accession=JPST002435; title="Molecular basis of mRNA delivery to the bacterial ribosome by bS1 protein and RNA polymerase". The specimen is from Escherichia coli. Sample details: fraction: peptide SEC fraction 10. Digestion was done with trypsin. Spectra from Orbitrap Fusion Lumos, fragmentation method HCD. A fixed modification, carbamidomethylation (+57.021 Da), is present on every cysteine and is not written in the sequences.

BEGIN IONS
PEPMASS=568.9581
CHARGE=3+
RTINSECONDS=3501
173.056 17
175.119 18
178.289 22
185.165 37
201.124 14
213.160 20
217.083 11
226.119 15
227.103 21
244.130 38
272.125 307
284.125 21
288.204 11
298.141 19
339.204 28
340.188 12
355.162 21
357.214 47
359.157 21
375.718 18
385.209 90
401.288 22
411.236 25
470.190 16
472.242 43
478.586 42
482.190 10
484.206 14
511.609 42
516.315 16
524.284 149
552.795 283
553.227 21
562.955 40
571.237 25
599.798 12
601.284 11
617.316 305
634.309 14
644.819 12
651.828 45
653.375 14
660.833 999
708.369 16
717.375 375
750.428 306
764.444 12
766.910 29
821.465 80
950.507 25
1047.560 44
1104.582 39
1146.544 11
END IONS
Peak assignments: none made
Putative peptide: none found
Measured neutral mass: 1703.852 Da